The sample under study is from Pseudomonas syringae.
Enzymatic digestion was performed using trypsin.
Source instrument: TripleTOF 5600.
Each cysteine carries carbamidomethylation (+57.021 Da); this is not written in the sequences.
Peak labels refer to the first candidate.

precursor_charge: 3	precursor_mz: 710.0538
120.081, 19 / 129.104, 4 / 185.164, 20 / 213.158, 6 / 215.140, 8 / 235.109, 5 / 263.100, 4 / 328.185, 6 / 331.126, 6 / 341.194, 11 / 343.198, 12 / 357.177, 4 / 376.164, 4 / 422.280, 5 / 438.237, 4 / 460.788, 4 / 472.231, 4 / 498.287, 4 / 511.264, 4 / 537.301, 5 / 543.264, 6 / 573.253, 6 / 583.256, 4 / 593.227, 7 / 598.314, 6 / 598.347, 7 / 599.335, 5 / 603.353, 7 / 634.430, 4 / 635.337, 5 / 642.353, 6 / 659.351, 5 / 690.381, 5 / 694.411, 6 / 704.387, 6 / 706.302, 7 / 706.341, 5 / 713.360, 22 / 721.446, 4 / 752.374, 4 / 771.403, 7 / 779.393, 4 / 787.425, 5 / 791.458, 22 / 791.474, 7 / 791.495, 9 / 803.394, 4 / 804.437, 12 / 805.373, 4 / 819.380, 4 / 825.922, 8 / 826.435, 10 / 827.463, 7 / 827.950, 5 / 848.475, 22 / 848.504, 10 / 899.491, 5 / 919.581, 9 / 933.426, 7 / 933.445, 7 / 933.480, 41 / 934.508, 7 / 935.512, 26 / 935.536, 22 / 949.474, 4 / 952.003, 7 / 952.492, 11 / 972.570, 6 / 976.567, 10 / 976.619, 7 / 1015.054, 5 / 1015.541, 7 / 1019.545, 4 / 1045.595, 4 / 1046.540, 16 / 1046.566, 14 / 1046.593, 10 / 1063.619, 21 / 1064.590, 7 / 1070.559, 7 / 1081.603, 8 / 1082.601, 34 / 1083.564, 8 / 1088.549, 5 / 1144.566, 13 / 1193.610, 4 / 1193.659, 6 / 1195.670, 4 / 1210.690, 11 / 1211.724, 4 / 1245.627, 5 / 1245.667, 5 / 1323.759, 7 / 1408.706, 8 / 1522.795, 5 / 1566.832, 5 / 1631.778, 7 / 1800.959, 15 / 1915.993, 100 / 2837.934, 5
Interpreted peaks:
m/z 120.081: imm. F
m/z 129.104: y1-H2O
m/z 185.164: a2
m/z 213.158: b2
m/z 328.185: b3
m/z 331.126: internal-SNE
m/z 357.177: internal-NEL
m/z 422.280: y3
m/z 634.430: y5
m/z 704.387: prec-NH3^3
m/z 721.446: y6
m/z 805.373: b7
m/z 949.474: y17-H2O^2
m/z 976.567: y9
m/z 1015.054: y18^2
m/z 1045.595: y10-H2O
m/z 1046.593: y10-NH3
m/z 1063.619: y10
m/z 1193.659: y11-NH3
m/z 1210.690: y11
m/z 1323.759: y12
m/z 1566.832: y14
m/z 1800.959: y16
m/z 1915.993: y17
Interpretation: VIDFSNELFSGPTSLVFKK
P(correct): 99%
Mods: none
Formula: C100H154N22O29
Monoisotopic mass: 2127.1252 Da
Precursor mass error: +6.7 ppm
Measured neutral mass: 2127.140 Da